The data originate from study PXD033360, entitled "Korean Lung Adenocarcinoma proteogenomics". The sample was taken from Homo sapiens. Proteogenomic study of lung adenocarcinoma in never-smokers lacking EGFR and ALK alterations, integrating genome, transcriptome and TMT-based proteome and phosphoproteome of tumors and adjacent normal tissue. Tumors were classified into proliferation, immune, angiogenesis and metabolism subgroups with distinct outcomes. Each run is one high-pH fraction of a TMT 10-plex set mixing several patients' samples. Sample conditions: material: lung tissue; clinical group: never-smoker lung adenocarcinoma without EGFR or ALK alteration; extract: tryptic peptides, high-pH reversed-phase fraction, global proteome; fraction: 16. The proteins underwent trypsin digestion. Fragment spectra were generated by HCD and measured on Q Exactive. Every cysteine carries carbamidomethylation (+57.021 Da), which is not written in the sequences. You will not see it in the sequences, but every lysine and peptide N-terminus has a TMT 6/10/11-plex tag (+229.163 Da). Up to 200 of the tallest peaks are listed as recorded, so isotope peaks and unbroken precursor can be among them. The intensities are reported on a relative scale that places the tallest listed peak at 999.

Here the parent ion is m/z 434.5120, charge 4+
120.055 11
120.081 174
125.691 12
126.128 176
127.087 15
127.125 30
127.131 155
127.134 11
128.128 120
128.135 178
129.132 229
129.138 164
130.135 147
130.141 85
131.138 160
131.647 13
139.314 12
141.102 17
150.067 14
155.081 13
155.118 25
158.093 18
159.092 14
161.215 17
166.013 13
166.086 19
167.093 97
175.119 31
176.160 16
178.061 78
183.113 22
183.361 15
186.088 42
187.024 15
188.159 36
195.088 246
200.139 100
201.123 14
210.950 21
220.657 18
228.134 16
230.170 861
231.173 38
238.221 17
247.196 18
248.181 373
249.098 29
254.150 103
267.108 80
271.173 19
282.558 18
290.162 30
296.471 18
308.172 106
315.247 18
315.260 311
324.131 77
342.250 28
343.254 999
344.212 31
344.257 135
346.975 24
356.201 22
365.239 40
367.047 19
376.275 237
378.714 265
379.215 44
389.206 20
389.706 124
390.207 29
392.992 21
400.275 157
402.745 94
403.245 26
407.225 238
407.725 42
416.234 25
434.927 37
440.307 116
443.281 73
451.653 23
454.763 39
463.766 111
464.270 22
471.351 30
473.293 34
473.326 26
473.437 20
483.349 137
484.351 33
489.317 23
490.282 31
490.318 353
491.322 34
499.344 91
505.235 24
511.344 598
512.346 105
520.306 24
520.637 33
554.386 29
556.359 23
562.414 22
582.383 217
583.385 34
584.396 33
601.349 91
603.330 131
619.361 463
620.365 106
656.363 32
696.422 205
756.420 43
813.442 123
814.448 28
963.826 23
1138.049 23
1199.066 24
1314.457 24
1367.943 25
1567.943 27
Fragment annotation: 376.275 y1, 490.318 y2, 619.361 y3, 756.420 y4, 378.714 y4^2, 813.442 y5, 407.225 y5^2, 463.766 y6^2, 520.306 y7^2, 343.254 b1, 440.307 b2, 511.344 b3, 582.383 b4, 696.422 b5, 473.293 y2-17, 601.349 y3-18, 454.763 y6-18^2, 315.260 a1, 483.349 a3, 554.386 a4, 158.093 int AN-28, 167.093 int GH-28, 186.088 int AN, 195.088 int GH, 200.139 int NI-28, 228.134 int NI, 249.098 int HE-18, 267.108 int HE, 308.172 int LGH, 324.131 int GHE, 230.170 cleaved tag, 126.128 reporter ion, 127.125 reporter ion, 127.131 reporter ion, 127.134 reporter ion, 128.128 reporter ion, 128.135 reporter ion, 129.132 reporter ion, 129.138 reporter ion, 130.135 reporter ion, 130.141 reporter ion, 131.138 reporter ion, 231.173 cleaved tag iso1, 344.257 b1 iso1, 379.215 y4^2 iso1, 407.725 y5^2 iso1, 464.270 y6^2 iso1, 484.351 a3 iso1, 491.322 y2 iso1, 512.346 b3 iso1, 583.385 b4 iso1, 620.365 y3 iso1, 814.448 y5 iso1
Hits: {"IPAANILGHENK": "very high"}
Modified residues: only the fixed ones
Elemental formula: C72[13C]8H133N19[15N]2O21
Theoretical neutral mass: 1734.0194 Da
Bonds covered: 11 of 11
Source protein: Isovaleryl-CoA dehydrogenase, mitochondrial (IVD, P26440)
Position in protein: 263-274
Species: Homo sapiens
Observed mass: 1734.019 Da